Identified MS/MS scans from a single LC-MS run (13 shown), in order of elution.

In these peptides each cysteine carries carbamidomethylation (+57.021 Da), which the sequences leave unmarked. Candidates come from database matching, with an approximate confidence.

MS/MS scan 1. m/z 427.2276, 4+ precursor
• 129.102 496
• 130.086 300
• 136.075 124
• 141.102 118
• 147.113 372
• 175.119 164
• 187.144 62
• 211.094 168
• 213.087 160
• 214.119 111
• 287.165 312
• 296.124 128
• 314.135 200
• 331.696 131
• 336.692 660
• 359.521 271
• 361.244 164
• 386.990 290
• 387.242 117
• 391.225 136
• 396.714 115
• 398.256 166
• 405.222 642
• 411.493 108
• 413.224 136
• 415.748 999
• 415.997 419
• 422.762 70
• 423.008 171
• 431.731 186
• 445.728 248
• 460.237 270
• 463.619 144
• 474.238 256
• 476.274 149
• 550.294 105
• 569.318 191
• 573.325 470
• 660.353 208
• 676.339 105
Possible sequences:
* LK[GG]ETHSHVSPDTIK [strong, 90%]
Identified fragments: 129.102 is y1-H2O; 130.086 is y1-NH3; 147.113 is y1; 287.165 is y5²⁺; 296.124 is int PDT-H2O; 314.135 is int PDT; 361.244 is y3; 474.238 is b7²⁺; 476.274 is y4; 573.325 is y5; 660.353 is y6

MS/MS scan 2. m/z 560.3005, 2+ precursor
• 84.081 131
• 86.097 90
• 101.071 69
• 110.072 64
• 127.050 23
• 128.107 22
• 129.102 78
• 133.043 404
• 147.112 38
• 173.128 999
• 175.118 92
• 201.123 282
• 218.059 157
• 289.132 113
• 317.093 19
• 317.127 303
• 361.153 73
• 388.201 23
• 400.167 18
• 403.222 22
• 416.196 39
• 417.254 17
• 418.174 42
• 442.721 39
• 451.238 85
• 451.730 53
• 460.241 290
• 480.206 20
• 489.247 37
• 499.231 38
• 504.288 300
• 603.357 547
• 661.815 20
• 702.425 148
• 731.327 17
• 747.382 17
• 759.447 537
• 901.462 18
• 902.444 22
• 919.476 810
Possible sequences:
* TVCGVVSK[GG]R [very strong, 99%]
Identified fragments: 133.043 is imm C(cam); 173.128 is a2; 175.118 is y1; 201.123 is b2; 218.059 is int CG; 317.127 is int VCG; 361.153 is b3; 400.167 is b4-H2O; 416.196 is int VCGV; 417.254 is y2; 418.174 is b4; 451.238 is y7-H2O²⁺; 451.730 is y7-NH3²⁺; 460.241 is y7²⁺; 499.231 is b5-H2O; 504.288 is y3; 603.357 is y4; 702.425 is y5; 759.447 is y6; 901.462 is y7-H2O; 902.444 is y7-NH3; 919.476 is y7

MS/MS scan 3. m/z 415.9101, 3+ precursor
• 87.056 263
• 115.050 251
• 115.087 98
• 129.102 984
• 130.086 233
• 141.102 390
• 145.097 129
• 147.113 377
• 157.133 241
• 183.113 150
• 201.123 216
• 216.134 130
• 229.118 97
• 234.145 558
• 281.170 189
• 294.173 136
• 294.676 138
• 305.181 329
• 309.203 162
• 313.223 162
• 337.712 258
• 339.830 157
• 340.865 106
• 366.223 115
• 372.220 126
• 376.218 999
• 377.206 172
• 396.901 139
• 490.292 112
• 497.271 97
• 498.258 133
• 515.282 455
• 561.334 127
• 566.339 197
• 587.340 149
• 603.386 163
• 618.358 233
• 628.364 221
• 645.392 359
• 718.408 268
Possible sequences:
* KAISDLK[GG]AASK [very strong, 99%]
Identified fragments: 129.102 is y1-H2O; 130.086 is y1-NH3; 147.113 is y1; 183.113 is b2-NH3; 201.123 is int IS; 216.134 is y2-H2O; 229.118 is int DL; 234.145 is y2; 305.181 is y3; 313.223 is b3; 366.223 is y6²⁺; 376.218 is y4; 497.271 is b5-H2O; 498.258 is b5-NH3; 515.282 is b5; 618.358 is y5; 628.364 is b6

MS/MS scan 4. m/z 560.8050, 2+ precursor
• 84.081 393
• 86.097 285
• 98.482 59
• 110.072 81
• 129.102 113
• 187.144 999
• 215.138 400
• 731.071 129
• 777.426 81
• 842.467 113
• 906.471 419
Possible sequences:
* TIELQM[Oxidation]K[GG]K [strong, 85%]
Identified fragments: 84.081 is imm K-NH3; 86.097 is imm L/I; 129.102 is y1-H2O; 187.144 is a2; 215.138 is b2; 777.426 is y5; 842.467 is y6-CH4SO; 906.471 is y6

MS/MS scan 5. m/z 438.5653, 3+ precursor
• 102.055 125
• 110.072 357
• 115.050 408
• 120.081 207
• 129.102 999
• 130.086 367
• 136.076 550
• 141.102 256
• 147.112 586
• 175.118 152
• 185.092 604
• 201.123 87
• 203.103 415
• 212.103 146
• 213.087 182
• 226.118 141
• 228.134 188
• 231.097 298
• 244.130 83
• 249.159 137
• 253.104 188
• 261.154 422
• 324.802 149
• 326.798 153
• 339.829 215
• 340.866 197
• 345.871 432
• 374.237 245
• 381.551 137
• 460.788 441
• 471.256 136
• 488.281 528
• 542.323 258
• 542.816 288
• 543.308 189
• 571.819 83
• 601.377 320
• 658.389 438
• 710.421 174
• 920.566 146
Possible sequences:
* DPNSK[GG]GLNLNK [very strong, 99%]
Identified fragments: 129.102 is y1-H2O; 130.086 is y1-NH3; 147.112 is y1; 185.092 is a2; 213.087 is b2; 244.130 is y2-NH3; 261.154 is y2; 374.237 is y3; 471.256 is y4-NH3; 488.281 is y4; 601.377 is y5; 658.389 is y6

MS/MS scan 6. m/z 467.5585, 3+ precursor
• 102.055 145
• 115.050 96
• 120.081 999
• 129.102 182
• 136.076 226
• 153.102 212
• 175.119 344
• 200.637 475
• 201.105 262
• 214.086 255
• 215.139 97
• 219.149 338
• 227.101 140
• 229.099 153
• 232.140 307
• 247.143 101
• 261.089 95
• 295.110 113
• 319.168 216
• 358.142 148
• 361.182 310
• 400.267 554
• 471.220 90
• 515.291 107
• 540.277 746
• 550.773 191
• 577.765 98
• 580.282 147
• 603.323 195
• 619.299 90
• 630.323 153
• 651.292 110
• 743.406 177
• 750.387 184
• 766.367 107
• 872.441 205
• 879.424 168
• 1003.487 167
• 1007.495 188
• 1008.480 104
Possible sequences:
* VFM[Oxidation]QEFK[GG]EGR [very strong, 99%]
Identified fragments: 102.055 is imm E; 120.081 is imm F; 175.119 is y1; 219.149 is a2; 232.140 is y2; 247.143 is b2; 361.182 is y3; 577.765 is y8²⁺; 603.323 is y4; 750.387 is y5; 879.424 is y6; 1007.495 is y7

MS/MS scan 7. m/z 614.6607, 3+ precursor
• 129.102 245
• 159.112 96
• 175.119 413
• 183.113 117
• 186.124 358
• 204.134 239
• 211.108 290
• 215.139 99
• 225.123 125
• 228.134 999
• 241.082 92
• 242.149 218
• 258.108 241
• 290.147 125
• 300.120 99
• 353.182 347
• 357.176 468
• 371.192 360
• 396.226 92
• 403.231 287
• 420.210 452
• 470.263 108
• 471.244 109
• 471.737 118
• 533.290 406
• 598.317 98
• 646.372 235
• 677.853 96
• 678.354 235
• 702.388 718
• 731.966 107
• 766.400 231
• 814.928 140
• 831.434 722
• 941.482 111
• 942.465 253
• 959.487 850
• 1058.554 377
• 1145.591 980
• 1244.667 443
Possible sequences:
* VQELQVSVQEGK[GG]LDR [very strong, 99%]
Identified fragments: 175.119 is y1; 211.108 is b2-NH3; 228.134 is b2; 242.149 is int LQ; 258.108 is int QE; 290.147 is y2; 353.182 is int QEL-H2O; 357.176 is b3; 371.192 is int QEL; 403.231 is y3; 470.263 is b4; 471.244 is y7-H2O²⁺; 471.737 is y7-NH3²⁺; 598.317 is b5; 677.853 is y11-H2O²⁺; 678.354 is y11-NH3²⁺; 702.388 is y5; 766.400 is b7-H2O; 831.434 is y6; 941.482 is y7-H2O; 942.465 is y7-NH3; 959.487 is y7; 1058.554 is y8; 1145.591 is y9; 1244.667 is y10

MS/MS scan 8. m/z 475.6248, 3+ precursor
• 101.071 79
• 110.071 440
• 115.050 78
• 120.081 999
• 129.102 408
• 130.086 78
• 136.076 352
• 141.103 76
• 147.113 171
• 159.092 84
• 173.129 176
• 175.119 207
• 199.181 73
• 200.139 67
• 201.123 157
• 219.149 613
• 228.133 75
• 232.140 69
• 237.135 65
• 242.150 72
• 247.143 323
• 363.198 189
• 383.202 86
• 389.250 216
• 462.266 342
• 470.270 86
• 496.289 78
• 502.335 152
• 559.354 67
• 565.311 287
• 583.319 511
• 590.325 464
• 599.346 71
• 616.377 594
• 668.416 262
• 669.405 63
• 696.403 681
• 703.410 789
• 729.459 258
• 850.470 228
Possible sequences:
* REPLSLINLK[GG]K [very strong, 99%]
Identified fragments: 129.102 is y1-H2O; 130.086 is y1-NH3; 147.113 is y1; 383.202 is b3; 389.250 is y2; 462.266 is b8²⁺; 470.270 is int NLK[GG]; 496.289 is b4; 502.335 is y3; 565.311 is b5-H2O; 583.319 is b5; 599.346 is y4-NH3; 616.377 is y4; 696.403 is b6; 729.459 is y5

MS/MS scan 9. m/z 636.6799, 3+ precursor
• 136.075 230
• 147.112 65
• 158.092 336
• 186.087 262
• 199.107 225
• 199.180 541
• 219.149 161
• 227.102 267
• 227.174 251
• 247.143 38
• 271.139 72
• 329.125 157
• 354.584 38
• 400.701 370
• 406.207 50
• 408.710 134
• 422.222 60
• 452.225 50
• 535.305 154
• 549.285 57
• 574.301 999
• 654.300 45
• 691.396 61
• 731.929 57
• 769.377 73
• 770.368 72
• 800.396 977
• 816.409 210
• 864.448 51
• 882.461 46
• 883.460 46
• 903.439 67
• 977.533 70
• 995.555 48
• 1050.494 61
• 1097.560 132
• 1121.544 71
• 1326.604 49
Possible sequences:
* IIIK[GG]NDPSLPEPACVK [strong, 90%]
Identified fragments: 147.112 is y1; 199.107 is int PE-CO; 199.180 is a2; 227.102 is int PE; 227.174 is b2; 329.125 is int PAC; 400.701 is y7²⁺; 406.207 is y3; 549.285 is y10²⁺; 574.301 is y5; 800.396 is y7; 977.533 is b8-H2O; 995.555 is b8; 1097.560 is y10

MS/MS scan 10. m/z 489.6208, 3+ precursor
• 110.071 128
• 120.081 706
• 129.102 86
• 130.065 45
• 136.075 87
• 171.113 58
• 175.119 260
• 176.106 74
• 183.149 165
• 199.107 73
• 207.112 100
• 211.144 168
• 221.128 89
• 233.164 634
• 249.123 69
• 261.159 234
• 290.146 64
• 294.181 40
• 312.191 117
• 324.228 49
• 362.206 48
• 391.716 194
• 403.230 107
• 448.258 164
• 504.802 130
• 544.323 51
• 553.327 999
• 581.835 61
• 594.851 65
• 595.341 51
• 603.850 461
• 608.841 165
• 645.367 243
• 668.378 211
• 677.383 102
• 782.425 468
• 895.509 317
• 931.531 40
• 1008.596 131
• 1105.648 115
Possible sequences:
* IFTPLLHK[GG]IDR [very strong, 99%]
Identified fragments: 110.071 is imm H; 120.081 is imm F; 171.113 is int TP-CO; 175.119 is y1; 183.149 is int PL-CO; 199.107 is int TP; 211.144 is int PL; 221.128 is int FT-CO; 233.164 is a2; 249.123 is int FT; 261.159 is b2; 290.146 is y2; 294.181 is int TPL-H2O; 312.191 is int TPL; 324.228 is int PLL; 362.206 is b3; 391.716 is y5²⁺; 403.230 is y3; 448.258 is y6²⁺; 504.802 is y7²⁺; 544.323 is y8-H2O²⁺; 553.327 is y8²⁺; 594.851 is y9-H2O²⁺; 595.341 is y9-NH3²⁺; 603.850 is y9²⁺; 645.367 is y4; 668.378 is y10-H2O²⁺; 677.383 is y10²⁺; 782.425 is y5; 895.509 is y6; 1008.596 is y7; 1105.648 is y8

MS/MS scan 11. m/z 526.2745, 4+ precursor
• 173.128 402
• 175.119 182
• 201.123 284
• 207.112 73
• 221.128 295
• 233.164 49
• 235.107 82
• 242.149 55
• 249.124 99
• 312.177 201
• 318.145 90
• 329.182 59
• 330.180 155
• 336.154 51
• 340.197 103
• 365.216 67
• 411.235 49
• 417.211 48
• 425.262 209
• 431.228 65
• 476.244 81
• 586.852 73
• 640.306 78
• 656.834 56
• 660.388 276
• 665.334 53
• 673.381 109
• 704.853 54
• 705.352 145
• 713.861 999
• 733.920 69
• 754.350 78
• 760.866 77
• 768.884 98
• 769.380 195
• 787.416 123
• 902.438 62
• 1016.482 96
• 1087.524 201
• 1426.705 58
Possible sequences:
* VTFSLQPK[GG]ANDNFTIHR [very strong, 99%]
Identified fragments: 173.128 is a2; 175.119 is y1; 201.123 is b2; 207.112 is int FS-CO; 221.128 is int TF-CO; 235.107 is int FS; 242.149 is int LQ; 249.124 is int TF; 312.177 is y2; 318.145 is int TFS-H2O; 329.182 is int SLQ; 330.180 is b3-H2O; 336.154 is int TFS; 340.197 is int PK[GG]; 411.235 is int PK[GG]A; 417.211 is b4-H2O; 425.262 is y3; 476.244 is y11³⁺; 640.306 is int PK[GG]AND; 665.334 is y10²⁺; 673.381 is y5; 704.853 is y11-H2O²⁺; 705.352 is y11-NH3²⁺; 713.861 is y11²⁺; 754.350 is int PK[GG]ANDN; 768.884 is y12-H2O²⁺; 769.380 is y12-NH3²⁺; 787.416 is y6; 902.438 is y7; 1016.482 is y8; 1087.524 is y9; 1426.705 is y11

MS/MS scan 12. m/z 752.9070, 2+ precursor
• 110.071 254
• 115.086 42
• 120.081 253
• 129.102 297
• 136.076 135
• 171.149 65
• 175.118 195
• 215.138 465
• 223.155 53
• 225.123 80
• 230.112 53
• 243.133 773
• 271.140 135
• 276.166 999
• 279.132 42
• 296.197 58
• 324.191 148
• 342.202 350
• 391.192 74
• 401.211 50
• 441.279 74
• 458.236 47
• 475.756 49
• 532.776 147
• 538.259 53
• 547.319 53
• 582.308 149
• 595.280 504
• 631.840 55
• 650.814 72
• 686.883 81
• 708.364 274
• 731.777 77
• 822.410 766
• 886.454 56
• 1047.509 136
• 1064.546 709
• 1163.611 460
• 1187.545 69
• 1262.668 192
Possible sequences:
* ELVVK[GG]NLGFDTR [very strong, 99%]
Identified fragments: 120.081 is imm F; 175.118 is y1; 215.138 is a2; 225.123 is b2-H2O; 243.133 is b2; 276.166 is y2; 324.191 is b3-H2O; 342.202 is b3; 391.192 is y3; 441.279 is int VVK[GG]; 532.776 is y8²⁺; 538.259 is y4; 582.308 is y9²⁺; 595.280 is y5; 631.840 is y10²⁺; 708.364 is y6; 822.410 is y7; 1047.509 is y8-NH3; 1064.546 is y8; 1163.611 is y9

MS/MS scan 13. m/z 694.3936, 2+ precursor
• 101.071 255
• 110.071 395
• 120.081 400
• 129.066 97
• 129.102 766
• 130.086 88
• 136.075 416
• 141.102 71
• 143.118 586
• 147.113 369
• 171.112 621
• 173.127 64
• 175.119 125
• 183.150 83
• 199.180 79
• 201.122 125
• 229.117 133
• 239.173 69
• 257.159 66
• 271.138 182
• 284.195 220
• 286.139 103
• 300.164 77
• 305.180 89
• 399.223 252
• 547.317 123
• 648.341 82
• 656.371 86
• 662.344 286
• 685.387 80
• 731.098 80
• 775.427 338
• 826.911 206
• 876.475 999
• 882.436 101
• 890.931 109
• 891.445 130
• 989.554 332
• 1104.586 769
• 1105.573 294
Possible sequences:
* GLIDLTLDK[GG]SAK [very strong, 99%]
Identified fragments: 129.102 is y1-H2O; 130.086 is y1-NH3; 143.118 is a2; 147.113 is y1; 171.112 is b2; 201.122 is y2-NH3; 229.117 is int ID; 284.195 is b3; 305.180 is y3; 399.223 is b4; 547.317 is y4; 662.344 is y5; 685.387 is p-H2O²⁺; 775.427 is y6; 876.475 is y7; 989.554 is y8; 1104.586 is y9

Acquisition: The sample material stems from Mus musculus. The study profiles protein ubiquitination in mouse macrophages polarized by different stimuli. Macrophages treated with PBS (control), LPS (pro-inflammatory) or IL-4 (alternative stimulation) were subjected to ubiquitin-remnant (K-ε-GG) peptide enrichment and label-free LC-MS/MS, one run per condition. Experimental condition: material: macrophages; treatment: interleukin-4; extract: K-ε-GG ubiquitin remnant peptide enrichment. Digestion was done with trypsin. Instrument = Q Exactive; fragmentation = HCD.